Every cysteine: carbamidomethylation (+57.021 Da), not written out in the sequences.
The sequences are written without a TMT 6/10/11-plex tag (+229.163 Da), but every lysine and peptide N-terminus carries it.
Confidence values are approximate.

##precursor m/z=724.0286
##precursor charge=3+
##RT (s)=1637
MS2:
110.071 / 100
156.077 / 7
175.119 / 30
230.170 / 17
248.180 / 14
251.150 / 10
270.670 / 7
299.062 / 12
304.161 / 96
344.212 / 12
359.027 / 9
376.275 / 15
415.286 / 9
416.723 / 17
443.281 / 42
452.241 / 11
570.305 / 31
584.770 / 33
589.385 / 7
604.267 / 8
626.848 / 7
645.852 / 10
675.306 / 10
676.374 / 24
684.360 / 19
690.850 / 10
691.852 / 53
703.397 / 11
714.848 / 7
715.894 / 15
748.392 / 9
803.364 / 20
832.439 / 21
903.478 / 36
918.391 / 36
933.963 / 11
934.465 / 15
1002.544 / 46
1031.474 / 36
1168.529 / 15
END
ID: NVPYEAVHLDQAQGDER
Confidence: 99%
Next best: n/a
Modifications: only the fixed ones | Calculated monoisotopic mass: 2169.0653 Da | Explained intensity: 76% | Backbone bonds with an ion: 13 of 16 | Source protein: Glutaredoxin family protein (DQK91_14915, A0A6P1ZF32) | Neutral mass: 2169.064 Da | Termini: one end was not made by the enzyme | Order not fixed by the main ion series: P3-Y4, Q13-D15
Explained peaks:
mz,ion
110.071,Imm-H
175.119,y1
230.170,intact tag
251.150,int(HL)
304.161,y2
344.212,b1
415.286,a2
443.281,b2
570.305,b8(2+)
584.770,y10(2+)
604.267,y5
626.848,b9(2+)
675.306,y6
684.360,b10(2+)
703.397,b4
748.392,b11(2+)
803.364,y7
832.439,b5
903.478,b6
918.391,y8
933.963,b15(2+)
934.465,b15(2+) isotope
1002.544,b7
1031.474,y9
1168.529,y10

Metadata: The sample analysed here came from Oceanidesulfovibrio marinus. Enzyme: trypsin. Spectra from Q Exactive Plus, fragmentation method HCD.